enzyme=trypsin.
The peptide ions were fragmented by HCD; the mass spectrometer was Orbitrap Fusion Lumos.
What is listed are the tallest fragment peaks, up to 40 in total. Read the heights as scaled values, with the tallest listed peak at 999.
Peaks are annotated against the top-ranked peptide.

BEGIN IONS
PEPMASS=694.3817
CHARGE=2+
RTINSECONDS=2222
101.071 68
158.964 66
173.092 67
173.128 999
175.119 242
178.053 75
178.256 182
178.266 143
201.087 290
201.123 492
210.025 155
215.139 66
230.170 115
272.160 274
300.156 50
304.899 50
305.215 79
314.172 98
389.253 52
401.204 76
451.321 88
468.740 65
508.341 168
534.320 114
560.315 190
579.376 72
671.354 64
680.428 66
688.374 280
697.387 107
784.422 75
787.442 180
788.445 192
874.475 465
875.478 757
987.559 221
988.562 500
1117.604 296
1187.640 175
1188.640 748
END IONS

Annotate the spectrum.
175.119 y1, 389.253 y3, 560.315 y5, 688.374 y6, 787.442 y7, 874.475 y8, 987.559 y9, 1187.640 y11, 201.123 b2, 272.160 b3, 401.204 b4, 671.354 y6-NH3, 173.128 a2, 173.092 int AE-CO, 201.087 int AE, 215.139 int LT, 300.156 int VAE, 314.172 int AEL, 101.071 immonium Q

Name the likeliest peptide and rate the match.
TVAELSVQGNLTR
Confidence in the match: almost certain, 99%